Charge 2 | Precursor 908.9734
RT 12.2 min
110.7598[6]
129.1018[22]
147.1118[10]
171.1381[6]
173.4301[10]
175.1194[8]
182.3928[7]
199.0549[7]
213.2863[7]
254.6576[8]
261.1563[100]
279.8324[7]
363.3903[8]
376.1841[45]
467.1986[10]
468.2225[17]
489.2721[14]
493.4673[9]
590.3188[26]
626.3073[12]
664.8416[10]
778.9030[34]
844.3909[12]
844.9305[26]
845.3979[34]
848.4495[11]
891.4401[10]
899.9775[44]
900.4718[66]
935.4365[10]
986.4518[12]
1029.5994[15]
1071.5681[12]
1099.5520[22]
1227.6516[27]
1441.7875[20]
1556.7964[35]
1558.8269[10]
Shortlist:
1. VRQEESEQIKTLN[+0.9840]NK (prob. 99%)
PTMs: deamidation on N13; Formula: C75H129N23O29; Calculated monoisotopic mass: 1815.9327 Da; Backbone bonds with an ion: 7 of 14; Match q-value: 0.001; Organism: Homo sapiens; Residues the ladder does not order: V1-Q8
Marked peaks:
mz,ion
129.1018,y1-H2O
147.1118,y1
261.1563,y2
376.1841,y3
489.2721,y4
590.3188,y5
664.8416,b11++
778.9030,b13++
899.9775,precursor-H2O++
900.4718,precursor-NH3++
986.4518,b8
1071.5681,y9-NH3
1099.5520,b9
1227.6516,b10
1441.7875,b12
1556.7964,b13

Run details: In terms of species, the sample is from Homo sapiens. Sample details: strain: HaCaT; material: keratinocyte cell lysate; medium: DMEM with 10% fetal bovine serum. Digestion: trypsin. Acquired on Orbitrap Fusion with HCD.